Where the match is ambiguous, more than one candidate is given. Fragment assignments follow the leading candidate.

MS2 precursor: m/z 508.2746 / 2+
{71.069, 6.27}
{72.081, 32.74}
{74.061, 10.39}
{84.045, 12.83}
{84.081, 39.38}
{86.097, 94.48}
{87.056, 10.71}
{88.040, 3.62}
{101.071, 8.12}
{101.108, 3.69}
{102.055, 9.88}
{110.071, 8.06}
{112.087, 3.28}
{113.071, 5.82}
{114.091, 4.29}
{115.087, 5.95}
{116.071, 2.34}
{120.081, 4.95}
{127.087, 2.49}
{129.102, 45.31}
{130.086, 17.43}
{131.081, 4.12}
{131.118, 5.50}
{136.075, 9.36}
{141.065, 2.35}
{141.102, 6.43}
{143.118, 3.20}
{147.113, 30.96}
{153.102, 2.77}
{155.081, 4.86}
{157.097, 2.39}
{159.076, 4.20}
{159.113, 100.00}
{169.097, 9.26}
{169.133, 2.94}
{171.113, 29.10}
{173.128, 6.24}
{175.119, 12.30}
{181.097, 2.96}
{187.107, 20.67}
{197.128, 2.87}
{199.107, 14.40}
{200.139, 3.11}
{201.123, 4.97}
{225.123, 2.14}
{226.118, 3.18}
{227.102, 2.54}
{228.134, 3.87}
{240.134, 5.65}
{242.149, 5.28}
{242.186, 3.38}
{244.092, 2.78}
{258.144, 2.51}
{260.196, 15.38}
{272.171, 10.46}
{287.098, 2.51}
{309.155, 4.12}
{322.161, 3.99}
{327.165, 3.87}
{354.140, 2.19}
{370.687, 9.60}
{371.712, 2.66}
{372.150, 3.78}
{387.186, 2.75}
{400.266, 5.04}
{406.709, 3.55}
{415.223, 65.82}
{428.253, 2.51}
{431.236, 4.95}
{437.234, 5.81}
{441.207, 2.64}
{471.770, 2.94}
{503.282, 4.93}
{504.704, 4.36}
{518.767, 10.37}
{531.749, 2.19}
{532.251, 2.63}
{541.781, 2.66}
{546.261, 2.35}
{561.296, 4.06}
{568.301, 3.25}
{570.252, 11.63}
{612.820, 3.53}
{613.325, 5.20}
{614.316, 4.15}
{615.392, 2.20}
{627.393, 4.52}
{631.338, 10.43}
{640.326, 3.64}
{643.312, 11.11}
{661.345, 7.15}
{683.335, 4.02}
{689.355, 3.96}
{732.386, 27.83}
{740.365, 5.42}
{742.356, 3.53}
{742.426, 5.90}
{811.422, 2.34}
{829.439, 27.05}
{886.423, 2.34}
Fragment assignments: 147.11 (y1); 260.20 (y2); 503.28 (y4); 631.34 (y5); 732.39 (y6); 829.44 (y7); 415.22 (y7(2+)); 187.11 (b2); 129.10 (y1-H2O); 130.09 (y1-NH3); 242.19 (y2-H2O); 613.33 (y5-H2O); 614.32 (y5-NH3); 811.42 (y7-H2O); 406.71 (y7-NH3(2+)); 169.10 (b2-H2O); 159.11 (a2); 169.13 (VP-CO internal); 171.11 (PT-CO internal); 181.10 (PT-H2O internal); 197.13 (VP internal); 199.11 (PT internal); 244.09 (NE internal); 309.16 (PTQ-H2O internal); 327.17 (PTQ internal); 354.14 (QNE-H2O internal); 372.15 (QNE internal); 441.21 (PTQN internal); 570.25 (PTQNE internal); 683.34 (PTQNEL internal); 72.08 (imm. V); 74.06 (imm. T); 84.05 (imm. E-H2O); 84.08 (imm. K-NH3); 86.10 (imm. L/I); 87.06 (imm. N); 101.07 (imm. Q); 101.11 (imm. K); 102.06 (imm. E)
Plausible peptides:
#1 SVPTQNELK - 0.99
Molecular formula: C43H74N12O16; Intensity explained: 71%; Cleavages seen: 6 of 8; Protein match: Trafficking protein particle complex subunit 2-like protein (TRAPPC2L, A0A671TS74); Residues: 19-27; Taxon: Sparus aurata; Precursor neutral mass: 1014.535 Da; Stretches of unproven order: S1-V2, N6-E7

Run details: Sample origin: Sparus aurata. Sample details: material: skin mucus; treatment: hypoxia. The peptides come from proteins digested with trypsin. Mass spectrometer used: Q Exactive.